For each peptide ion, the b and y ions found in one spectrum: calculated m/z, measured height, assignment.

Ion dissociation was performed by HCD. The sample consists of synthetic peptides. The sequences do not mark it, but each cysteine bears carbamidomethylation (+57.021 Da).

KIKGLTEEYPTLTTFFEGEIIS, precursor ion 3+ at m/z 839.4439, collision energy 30
106.050 12 y1
219.134 73 y2
242.186 5 b2
737.911 10 b13 2+
788.435 15 b14 2+
861.969 23 b15 2+
899.520 13 b8
935.503 20 b16 2+
1000.025 28 b17 2+
1028.536 23 b18 2+
1062.583 25 b9
1093.057 100 b19 2+
1149.599 29 b20 2+

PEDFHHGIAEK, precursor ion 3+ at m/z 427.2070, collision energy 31
147.113 100 y1
227.103 42 b2
276.155 27 y2
327.682 67 y6 2+
342.130 43 b3
347.193 32 y3
382.162 8 b6 2+
396.212 22 y7 2+
410.672 54 b7 2+
467.214 22 b8 2+
469.746 31 y8 2+
489.198 10 b4
502.733 32 b9 2+
517.298 81 y5
527.259 33 y9 2+
567.254 20 b10 2+
591.781 49 y10 2+
626.257 36 b5
654.357 55 y6
820.337 10 b7

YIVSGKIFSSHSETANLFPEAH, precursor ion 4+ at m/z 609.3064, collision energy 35
156.077 70 y1
227.114 56 y2
277.155 41 b2
300.642 3 y5 2+
356.156 12 y3
376.223 8 b3
453.209 100 y4
600.278 13 y5
653.843 5 b12 2+
713.362 2 y6
718.364 7 b13 2+
760.383 12 b21 3+
761.456 4 b7
768.888 9 b14 2+
804.407 8 b15 2+
827.405 3 y7
861.428 16 b16 2+
908.524 2 b8
917.970 4 b17 2+
995.556 2 b9

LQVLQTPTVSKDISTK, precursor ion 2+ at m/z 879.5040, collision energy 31
147.113 6 y1
242.150 100 b2
248.160 4 y2
335.193 11 y3
341.218 63 b3
448.277 8 y4
454.302 9 b4
489.777 1 y9 2+
538.303 5 y10 2+
563.304 6 y5
582.361 3 b5
588.827 4 y11 2+
652.856 1 y12 2+
683.409 4 b6
691.398 6 y6
709.398 4 y13 2+
758.933 3 y14 2+
778.430 15 y7
822.962 1 y15 2+
877.499 4 y8
978.547 4 y9
1075.599 63 y10
1176.647 29 y11
1304.706 12 y12
1310.731 2 b12
1417.790 13 y13
1423.816 1 b13
1516.858 7 y14

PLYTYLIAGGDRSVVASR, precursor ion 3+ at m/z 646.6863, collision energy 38
175.119 28 y1
211.144 61 b2
262.151 5 y2
333.188 7 y3
374.207 12 b3
387.733 31 y7 2+
432.257 6 y4
473.757 1 y9 2+
475.255 5 b4
502.268 6 y10 2+
531.325 5 y5
537.786 18 y11 2+
594.328 28 y12 2+
618.357 11 y6
638.318 1 b5
650.870 35 y13 2+
732.402 45 y14 2+
782.926 63 y15 2+
864.457 100 y16 2+
920.999 40 y17 2+
1003.528 2 y10
1074.565 3 y11
1187.649 1 y12

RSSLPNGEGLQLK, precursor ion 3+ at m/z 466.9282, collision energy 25
147.113 4 y1
222.632 1 b4 2+
244.140 1 b2
251.173 1 y4 2+
260.197 6 y2
271.158 7 b5 2+
279.684 1 y5 2+
328.180 3 b6 2+
331.172 9 b3
344.205 1 y6 2+
356.690 6 b7 2+
372.716 1 y7 2+
388.255 5 y3
421.212 1 b8 2+
444.257 100 b4
449.723 1 b9 2+
478.264 18 y9 2+
501.340 4 y4
506.265 1 b10 2+
558.361 46 y5
626.836 1 b12 2+
655.352 7 b6
687.404 6 y6
712.374 8 b7
744.425 17 y7
858.468 8 y8
898.438 1 b9
955.521 1 y9
1011.522 1 b10

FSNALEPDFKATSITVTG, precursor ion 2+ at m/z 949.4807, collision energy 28
177.087 58 y2
235.108 10 b2
276.155 8 y3
349.151 47 b3
420.188 100 b4
533.272 46 b5
662.314 75 b6
704.841 14 b13 2+
811.907 21 b15 2+
861.441 16 b16 2+
877.499 8 y9
1021.463 10 b9
1024.567 23 y10
1149.557 8 b10
1220.595 11 b11
1236.647 98 y12
1321.642 15 b12
1365.690 26 y13
1408.674 10 b13
1478.774 12 y14
1521.758 9 b14

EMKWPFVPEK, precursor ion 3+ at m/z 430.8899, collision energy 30
147.113 18 y1
187.108 14 y3 2+
276.155 12 y2
358.703 2 y6 2+
373.208 100 y3
472.277 22 y4
575.265 4 b4
619.345 7 y5
672.317 1 b5
716.398 6 y6
819.386 4 b6